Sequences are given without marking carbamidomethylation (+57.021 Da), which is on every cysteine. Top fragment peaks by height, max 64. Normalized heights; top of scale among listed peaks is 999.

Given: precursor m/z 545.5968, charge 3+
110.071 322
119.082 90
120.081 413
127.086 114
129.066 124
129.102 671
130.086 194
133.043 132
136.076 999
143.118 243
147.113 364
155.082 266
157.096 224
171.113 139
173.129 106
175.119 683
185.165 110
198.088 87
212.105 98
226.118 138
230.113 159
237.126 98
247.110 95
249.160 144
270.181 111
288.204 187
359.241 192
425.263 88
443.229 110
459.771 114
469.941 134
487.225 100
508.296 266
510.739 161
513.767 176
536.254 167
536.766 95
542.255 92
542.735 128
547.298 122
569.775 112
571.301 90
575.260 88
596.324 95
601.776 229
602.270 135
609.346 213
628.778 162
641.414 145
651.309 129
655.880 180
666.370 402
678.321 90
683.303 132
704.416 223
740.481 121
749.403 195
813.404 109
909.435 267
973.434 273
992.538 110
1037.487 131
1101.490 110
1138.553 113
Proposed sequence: VGLYTQCM[Oxidation]GPSHLR
Match probability: 99%
Modified residues: oxidation on M8
Precursor mass error: -1.2 ppm
Bonds covered: 11 of 13
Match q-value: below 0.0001
Source protein: Slit homolog 2 protein (SLIT2, O94813)
Protein positions: 230-243
Taxon: Homo sapiens
Matched peaks: 110.071 (Imm-H), 127.086 (int GP-CO), 129.102 (a2), 133.043 (Imm-C(cam)), 136.076 (Imm-Y), 143.118 (int GL-CO), 155.082 (int GP), 157.096 (b2), 171.113 (int GL), 175.119 (y1), 212.105 (int TQ-H2O), 230.113 (int TQ), 270.181 (b3), 288.204 (y2), 425.263 (y3), 487.225 (y8²⁺), 542.735 (y9-NH3²⁺), 569.775 (y10-CH4SO²⁺), 601.776 (y10²⁺), 609.346 (y5), 651.309 (y11-CH4SO²⁺), 666.370 (y6), 683.303 (y11²⁺), 749.403 (y7-CH4SO), 813.404 (y7), 909.435 (y8-CH4SO), 973.434 (y8), 1101.490 (y9)

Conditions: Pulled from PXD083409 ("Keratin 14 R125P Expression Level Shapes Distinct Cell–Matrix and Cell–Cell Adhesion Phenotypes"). Species of origin: Homo sapiens. Cleavage enzyme: trypsin. The mass spectrometer was Q Exactive HF.